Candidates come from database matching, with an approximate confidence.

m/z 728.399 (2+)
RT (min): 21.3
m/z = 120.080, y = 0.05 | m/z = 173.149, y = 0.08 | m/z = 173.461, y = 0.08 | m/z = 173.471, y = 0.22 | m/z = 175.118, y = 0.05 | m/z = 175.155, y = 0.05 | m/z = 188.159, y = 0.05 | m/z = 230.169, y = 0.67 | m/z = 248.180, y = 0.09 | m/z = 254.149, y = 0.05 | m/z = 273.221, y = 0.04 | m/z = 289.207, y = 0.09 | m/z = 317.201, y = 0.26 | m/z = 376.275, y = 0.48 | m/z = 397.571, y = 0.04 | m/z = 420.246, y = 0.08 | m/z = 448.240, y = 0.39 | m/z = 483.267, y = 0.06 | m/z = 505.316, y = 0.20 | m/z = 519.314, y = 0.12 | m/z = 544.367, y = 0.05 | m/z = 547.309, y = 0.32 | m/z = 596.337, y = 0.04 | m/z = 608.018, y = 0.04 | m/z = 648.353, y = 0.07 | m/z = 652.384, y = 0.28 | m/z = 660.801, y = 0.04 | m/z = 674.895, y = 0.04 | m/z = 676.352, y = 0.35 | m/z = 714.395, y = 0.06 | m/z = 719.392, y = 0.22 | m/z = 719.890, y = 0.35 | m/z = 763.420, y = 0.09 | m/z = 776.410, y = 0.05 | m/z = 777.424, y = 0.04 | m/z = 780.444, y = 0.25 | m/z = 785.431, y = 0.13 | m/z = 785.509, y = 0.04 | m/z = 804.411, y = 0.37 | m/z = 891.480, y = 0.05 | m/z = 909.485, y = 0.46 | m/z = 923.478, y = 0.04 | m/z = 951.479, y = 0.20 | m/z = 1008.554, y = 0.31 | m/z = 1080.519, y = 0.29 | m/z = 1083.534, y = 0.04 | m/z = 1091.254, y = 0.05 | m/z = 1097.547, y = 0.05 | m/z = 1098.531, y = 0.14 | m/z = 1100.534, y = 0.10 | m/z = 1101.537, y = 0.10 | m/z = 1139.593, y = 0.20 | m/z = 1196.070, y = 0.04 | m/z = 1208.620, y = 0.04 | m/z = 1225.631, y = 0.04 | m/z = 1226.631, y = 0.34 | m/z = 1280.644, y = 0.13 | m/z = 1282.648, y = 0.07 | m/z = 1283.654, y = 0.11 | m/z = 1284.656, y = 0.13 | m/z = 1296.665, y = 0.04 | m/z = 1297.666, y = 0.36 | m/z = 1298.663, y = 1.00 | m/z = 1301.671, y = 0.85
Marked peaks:
| m/z | ion |
|---|---|
| 120.080 | immonium F |
| 230.169 | cleaved tag |
| 289.207 | a1 |
| 317.201 | b1 |
| 376.275 | y1 |
| 420.246 | a2 |
| 448.240 | b2 |
| 505.316 | y2 |
| 519.314 | a3 |
| 547.309 | b3 |
| 648.353 | a4 |
| 652.384 | y3 |
| 676.352 | b4 |
| 719.392 | p-H2O++ |
| 719.890 | p-NH3++ |
| 763.420 | y4-NH3 |
| 776.410 | a5 |
| 780.444 | y4 |
| 804.411 | b5 |
| 891.480 | y5-H2O |
| 909.485 | y5 |
| 923.478 | a6 |
| 951.479 | b6 |
| 1008.554 | y6 |
| 1080.519 | b7 |
| 1139.593 | y7 |
Best candidate: (+229.16)-SMVEQFEK(+229.16)
Match confidence: 0.99
PTMs: a TMT 6/10/11-plex tag on the N-terminus and a TMT 6/10/11-plex tag on K8; Chemical formula: C59[13C]8H108N12[15N]2O19S; Calculated mass: 1454.7845 Da; Matched intensity: 56%; Cleavages seen: 7 of 7; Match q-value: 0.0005; Source protein: COP9 signalosome complex subunit 6 (CTHT_0037820, G0S874); Observed mass: 1454.783 Da; Order not shown by the fragments: none
Probably mixed in: (+229.16)-STAPGAAPVVPDEYLPPNR/3 at m/z 727.39, with y1 175.118, y4 483.267, b6 714.395, b7 785.431, y9 1100.534, y11 1298.663

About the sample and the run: The sample is from Thermochaetoides thermophila. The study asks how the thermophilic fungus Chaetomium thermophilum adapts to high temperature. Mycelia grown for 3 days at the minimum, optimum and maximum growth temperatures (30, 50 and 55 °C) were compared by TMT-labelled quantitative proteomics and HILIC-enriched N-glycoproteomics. The sample: strain: CGMCC 3.17990; material: mycelium; medium: CCM medium; time: 3 days growth; temperature: 30, 50 and 55 °C mixed in one TMT set; fraction: 16. Digestion of the proteins employed trypsin. MS/MS on Q Exactive Plus, fragmentation by HCD.